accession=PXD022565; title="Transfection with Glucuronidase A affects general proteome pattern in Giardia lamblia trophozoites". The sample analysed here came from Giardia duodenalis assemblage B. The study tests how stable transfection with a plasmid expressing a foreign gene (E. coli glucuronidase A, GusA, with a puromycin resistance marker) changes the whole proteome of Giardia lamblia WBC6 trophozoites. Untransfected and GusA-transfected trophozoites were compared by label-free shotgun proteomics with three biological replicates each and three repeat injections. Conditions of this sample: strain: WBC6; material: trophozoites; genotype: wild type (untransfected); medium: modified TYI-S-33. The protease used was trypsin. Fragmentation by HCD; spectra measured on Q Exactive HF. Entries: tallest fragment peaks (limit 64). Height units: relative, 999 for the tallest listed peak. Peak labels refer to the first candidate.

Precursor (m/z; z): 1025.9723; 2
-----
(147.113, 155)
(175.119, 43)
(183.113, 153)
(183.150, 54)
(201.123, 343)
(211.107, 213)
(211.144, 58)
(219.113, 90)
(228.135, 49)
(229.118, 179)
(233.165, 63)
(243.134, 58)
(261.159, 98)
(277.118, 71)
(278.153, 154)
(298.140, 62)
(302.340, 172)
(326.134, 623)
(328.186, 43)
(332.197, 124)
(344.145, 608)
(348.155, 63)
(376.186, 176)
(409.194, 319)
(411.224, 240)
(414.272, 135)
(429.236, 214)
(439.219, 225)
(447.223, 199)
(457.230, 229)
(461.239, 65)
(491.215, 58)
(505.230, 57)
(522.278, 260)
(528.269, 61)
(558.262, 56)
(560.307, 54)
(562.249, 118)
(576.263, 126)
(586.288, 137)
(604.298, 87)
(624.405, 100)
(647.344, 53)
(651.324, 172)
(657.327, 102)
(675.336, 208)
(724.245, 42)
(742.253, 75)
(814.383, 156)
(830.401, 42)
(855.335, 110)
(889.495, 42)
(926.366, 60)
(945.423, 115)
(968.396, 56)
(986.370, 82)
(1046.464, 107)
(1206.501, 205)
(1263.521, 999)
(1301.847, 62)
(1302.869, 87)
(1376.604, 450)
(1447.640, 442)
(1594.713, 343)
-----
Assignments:
y1+ 147.113
y2+ 278.153
y3+ 409.194
y4+ 522.278
y5+ 651.324
y6+ 814.383
y7+ 945.423
y8+ 1046.464
y9+ 1206.501
y10+ 1263.521
y11+ 1376.604
y12+ 1447.640
y13+ 1594.713
b2+ 229.118
b3+ 344.145
b4+ 457.230
b5+ 604.298
b6+ 675.336
b2-H2O+ 211.107
b3-H2O+ 326.134
b4-H2O+ 439.219
b5-H2O+ 586.288
b6-H2O+ 657.327
a2+ 201.123
a4+ 429.236
internal FA 219.113
internal IF-CO 233.165
internal EI 243.134
internal IF 261.159
internal VDI 328.186
internal IFA 332.197
internal DIF 376.186
internal DIFA 447.223
Match: EVDIFALGC[Carbamidomethyl]TMYEIMMK, 99%
Mods: carbamidomethylation on C9
Elemental formula: C90H143N19O27S4
Theoretical neutral mass: 2049.9284 Da
Error: +0.8 ppm
Bonds covered: 15 of 16
Protein match: non-specific serine/threonine protein kinase (QR46_1624, A0A132NWF2)
Organism: Giardia duodenalis
Neutral mass: 2049.930 Da